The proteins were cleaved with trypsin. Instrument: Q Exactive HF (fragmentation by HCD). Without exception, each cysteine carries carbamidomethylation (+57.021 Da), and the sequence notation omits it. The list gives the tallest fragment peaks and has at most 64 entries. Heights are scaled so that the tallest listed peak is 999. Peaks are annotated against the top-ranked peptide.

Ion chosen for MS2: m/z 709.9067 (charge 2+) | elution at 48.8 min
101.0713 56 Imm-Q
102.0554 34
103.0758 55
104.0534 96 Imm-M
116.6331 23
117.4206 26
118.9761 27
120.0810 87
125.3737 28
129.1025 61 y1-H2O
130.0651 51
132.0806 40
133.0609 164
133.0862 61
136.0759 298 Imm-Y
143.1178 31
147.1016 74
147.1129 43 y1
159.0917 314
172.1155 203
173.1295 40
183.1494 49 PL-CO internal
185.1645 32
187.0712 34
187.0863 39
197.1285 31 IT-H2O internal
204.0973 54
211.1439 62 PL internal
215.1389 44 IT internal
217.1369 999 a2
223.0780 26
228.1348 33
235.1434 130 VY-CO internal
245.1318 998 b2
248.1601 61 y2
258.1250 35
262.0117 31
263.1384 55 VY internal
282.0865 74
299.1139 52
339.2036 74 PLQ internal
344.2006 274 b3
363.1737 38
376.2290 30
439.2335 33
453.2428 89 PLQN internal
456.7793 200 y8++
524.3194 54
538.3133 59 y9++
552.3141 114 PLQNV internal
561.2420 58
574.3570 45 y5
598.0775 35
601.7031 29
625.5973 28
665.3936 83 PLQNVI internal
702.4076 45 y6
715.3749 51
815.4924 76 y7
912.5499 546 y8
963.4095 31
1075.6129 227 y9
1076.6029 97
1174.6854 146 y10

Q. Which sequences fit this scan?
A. MIVYPLQNVITK (prob. 0.99)

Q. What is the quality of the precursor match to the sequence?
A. theoretical_mz=709.9074; error=-1.0 ppm.

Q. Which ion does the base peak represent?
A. m/z 217.1369 is identified as a2, representing the first 2 residues (MI), charge 1+, minus CO.

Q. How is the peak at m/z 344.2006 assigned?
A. Peak at m/z 344.2006, assigned b3: the first 3 residues (MIV), charge 1+.

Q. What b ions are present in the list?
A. b2 and b3.